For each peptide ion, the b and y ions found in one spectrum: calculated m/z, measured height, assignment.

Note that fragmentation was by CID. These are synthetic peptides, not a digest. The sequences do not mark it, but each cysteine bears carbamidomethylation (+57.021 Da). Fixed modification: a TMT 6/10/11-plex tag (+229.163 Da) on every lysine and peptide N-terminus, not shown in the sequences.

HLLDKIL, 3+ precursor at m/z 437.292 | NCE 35
240.660 [0.031] b2++
245.186 [0.094] y2+
297.202 [0.156] b3++
354.716 [0.187] b4++
367.229 [0.125] b1+
415.781 [0.094] y5++
480.313 [0.219] b2+
533.345 [1.000] b5++
589.887 [0.156] b6++
602.444 [0.062] y3+
717.471 [0.219] y4+

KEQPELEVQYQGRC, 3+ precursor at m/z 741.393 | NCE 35
294.218 [0.030] b1++
358.739 [0.260] b2++
392.171 [0.060] y3+
422.768 [0.410] b3++
471.295 [0.050] b4++
520.230 [0.080] y4+
535.816 [0.510] b5++
576.777 [0.020] y9++
587.428 [0.050] b1+
592.358 [0.250] b6++
656.879 [1.000] b7++
683.293 [0.290] y5+
689.825 [0.060] y11++
706.414 [0.260] b8++
716.471 [0.080] b2+
770.443 [0.440] b9++
811.352 [0.230] y6+
844.529 [0.170] b3+
851.974 [0.110] b10++
910.420 [0.310] y7+
916.004 [0.060] b11++
944.514 [0.060] b12++
1022.565 [0.060] b13++
1039.463 [0.200] y8+
1070.625 [0.030] b5+
1152.547 [0.160] y9+
1183.709 [0.020] b6+
1281.589 [0.030] y10+
1312.751 [0.030] b7+
1378.642 [0.170] y11+
1411.820 [0.020] b8+
1506.701 [0.030] y12+
1635.743 [0.010] y13+

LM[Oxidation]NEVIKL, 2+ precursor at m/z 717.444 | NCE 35
343.254 [0.370] b1+
472.803 [0.070] y6++
489.360 [0.510] y2+
490.290 [0.200] b2+
602.444 [0.450] y3+
604.333 [0.350] b3+
651.896 [1.000] b7++
701.512 [0.430] y4+
733.375 [0.220] b4+
830.555 [0.160] y5+
832.444 [0.210] b5+
944.598 [0.290] y6+
945.528 [0.320] b6+
1091.633 [0.190] y7+